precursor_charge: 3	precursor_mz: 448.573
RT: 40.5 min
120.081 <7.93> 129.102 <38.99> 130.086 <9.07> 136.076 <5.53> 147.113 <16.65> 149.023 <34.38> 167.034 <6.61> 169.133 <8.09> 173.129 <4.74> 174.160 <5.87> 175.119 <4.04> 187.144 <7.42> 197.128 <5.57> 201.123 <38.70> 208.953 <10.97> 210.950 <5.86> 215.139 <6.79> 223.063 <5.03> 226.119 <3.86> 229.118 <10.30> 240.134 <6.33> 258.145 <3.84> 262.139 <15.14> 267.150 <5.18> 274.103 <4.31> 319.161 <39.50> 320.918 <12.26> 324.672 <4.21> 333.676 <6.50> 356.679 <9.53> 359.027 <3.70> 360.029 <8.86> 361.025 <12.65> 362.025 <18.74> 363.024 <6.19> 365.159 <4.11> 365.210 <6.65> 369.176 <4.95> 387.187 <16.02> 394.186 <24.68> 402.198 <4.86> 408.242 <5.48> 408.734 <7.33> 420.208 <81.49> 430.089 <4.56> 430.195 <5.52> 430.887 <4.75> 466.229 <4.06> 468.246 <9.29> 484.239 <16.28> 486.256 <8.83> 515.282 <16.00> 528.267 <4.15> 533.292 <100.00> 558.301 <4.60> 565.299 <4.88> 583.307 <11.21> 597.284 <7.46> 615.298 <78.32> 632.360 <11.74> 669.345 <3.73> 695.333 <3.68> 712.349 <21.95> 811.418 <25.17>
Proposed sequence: DIKEEPVLTGDK
Conf.: 0.99
Modified residues: none
Theoretical neutral mass: 1342.6980 Da
Intensity explained: 72%
Backbone bonds with an ion: 9 of 11
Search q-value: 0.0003
Protein match: RRM domain-containing protein (CAALFM_C504470CA, Q5AK88)
Organism: Candida albicans
Order not shown by the fragments: D1-I2, K3-E4
Ions assigned: y1-H2O (129.102) | y1-NH3 (130.086) | y1 (147.113) | int. PV-CO (169.133) | int. LT-CO (187.144) | int. PV (197.128) | a2 (201.123) | int. LT (215.139) | b2 (229.118) | y5-H2O++ (258.145) | y2 (262.139) | y5++ (267.150) | int. TGD (274.103) | y3 (319.161) | b6++ (356.679) | y7++ (365.210) | int. KEE-H2O (369.176) | int. KEE (387.187) | y4-H2O (402.198) | y4 (420.208) | b4-H2O (468.246) | int. KEEP (484.239) | b4 (486.256) | y5-H2O (515.282) | y5 (533.292) | y10++ (558.301) | int. PVLTGD (583.307) | b5-H2O (597.284) | b5 (615.298) | y6 (632.360) | b6 (712.349) | b7 (811.418)

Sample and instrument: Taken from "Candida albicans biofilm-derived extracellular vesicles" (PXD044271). The sample comes from Candida albicans. Sample details: strain: SC5314; material: biofilm-derived extracellular vesicles; medium: RPMI 1640 with HEPES; time: 48 h biofilm growth. Digestion protease: trypsin. Source instrument: Q Exactive HF.